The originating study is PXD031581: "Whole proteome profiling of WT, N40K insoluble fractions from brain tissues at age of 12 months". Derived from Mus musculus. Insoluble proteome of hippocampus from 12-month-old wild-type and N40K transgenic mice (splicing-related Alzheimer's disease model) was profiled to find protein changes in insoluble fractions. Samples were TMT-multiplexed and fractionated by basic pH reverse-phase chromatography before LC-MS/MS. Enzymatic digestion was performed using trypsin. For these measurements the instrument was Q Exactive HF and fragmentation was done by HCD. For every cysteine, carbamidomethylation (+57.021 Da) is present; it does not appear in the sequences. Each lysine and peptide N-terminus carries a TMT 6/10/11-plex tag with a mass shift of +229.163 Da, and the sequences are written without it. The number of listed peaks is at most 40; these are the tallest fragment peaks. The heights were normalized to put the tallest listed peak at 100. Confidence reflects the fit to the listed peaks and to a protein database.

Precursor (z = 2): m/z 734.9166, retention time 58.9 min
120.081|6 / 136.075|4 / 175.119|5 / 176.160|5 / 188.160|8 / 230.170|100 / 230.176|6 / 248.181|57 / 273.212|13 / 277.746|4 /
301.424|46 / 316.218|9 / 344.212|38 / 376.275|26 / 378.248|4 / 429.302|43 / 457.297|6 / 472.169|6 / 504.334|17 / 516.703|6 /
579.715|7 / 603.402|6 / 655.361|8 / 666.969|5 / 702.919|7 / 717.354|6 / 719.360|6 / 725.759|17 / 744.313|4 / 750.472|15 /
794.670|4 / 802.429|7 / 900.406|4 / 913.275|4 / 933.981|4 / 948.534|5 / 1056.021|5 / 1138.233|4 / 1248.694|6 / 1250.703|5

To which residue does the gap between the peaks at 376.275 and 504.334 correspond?
The distance between the peaks is 128.059, which fits the residue mass of glutamine (Q), 128.059.

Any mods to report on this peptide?
Yes, the peptide carries oxidation on M3.

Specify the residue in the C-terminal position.
K (lysine).

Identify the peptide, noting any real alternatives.
NIM(+15.99)DFVQK
Match probability: 0.99

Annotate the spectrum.
y1 (376.275), y2 (504.334), y3 (603.402), y4 (750.472), b1 (344.212), b2 (457.297), b4 (719.360), y6-CH4SO (948.534), b4-CH4SO (655.361), b5-CH4SO (802.429), a1 (316.218), a2 (429.302), prec-CH4SO++ (702.919), immonium F (120.081), cleaved tag (230.170)

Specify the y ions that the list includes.
y1, y2, y3 and y4.